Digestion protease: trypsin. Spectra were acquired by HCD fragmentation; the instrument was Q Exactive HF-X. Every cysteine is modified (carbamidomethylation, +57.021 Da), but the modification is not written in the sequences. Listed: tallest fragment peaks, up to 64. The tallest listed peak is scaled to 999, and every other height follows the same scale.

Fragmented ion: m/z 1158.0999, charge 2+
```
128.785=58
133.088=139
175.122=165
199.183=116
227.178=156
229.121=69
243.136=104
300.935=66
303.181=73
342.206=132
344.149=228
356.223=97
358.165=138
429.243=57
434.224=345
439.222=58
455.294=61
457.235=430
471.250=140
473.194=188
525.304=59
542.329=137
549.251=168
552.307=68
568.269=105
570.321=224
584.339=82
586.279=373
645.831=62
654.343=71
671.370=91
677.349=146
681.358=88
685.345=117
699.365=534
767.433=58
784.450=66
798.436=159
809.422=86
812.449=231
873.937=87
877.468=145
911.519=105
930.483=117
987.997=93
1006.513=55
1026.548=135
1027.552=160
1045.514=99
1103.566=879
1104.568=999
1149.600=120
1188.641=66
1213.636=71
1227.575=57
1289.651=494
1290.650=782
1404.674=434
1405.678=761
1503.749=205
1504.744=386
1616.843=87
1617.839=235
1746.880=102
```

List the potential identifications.
LLDDLELVDWPESIKDMQR
ID confidence: 0.99

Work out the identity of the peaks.
m/z 175.122: y1
m/z 199.183: a2
m/z 227.178: b2
m/z 229.121: internal LD
m/z 243.136: internal LE
m/z 303.181: y2
m/z 342.206: b3
m/z 344.149: internal LDD
m/z 356.223: internal LEL
m/z 358.165: internal DLE
m/z 429.243: a4
m/z 434.224: y3
m/z 439.222: b4-18
m/z 455.294: internal LELV
m/z 457.235: b4
m/z 471.250: internal DLEL
m/z 473.194: internal DDLE
m/z 542.329: a5
m/z 549.251: y4
m/z 552.307: b5-18
m/z 570.321: b5
m/z 671.370: a6
m/z 677.349: y5
m/z 681.358: b6-18
m/z 699.365: b6
m/z 784.450: a7
m/z 812.449: b7
m/z 877.468: y7
m/z 911.519: b8
m/z 1006.513: y8
m/z 1026.548: b9
m/z 1027.552: b9 13C
m/z 1103.566: y9
m/z 1104.568: y9 13C
m/z 1289.651: y10
m/z 1290.650: y10 13C
m/z 1404.674: y11
m/z 1503.749: y12
m/z 1616.843: y13

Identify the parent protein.
Leucine--tRNA ligase (leuS, A0AAW8RHJ0, Carnobacterium divergens), residues 201 to 219.

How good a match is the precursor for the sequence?
The m/z should be 1158.0830 in theory, so the error is +14.6 ppm.

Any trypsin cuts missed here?
Missed sites: 1, after K15.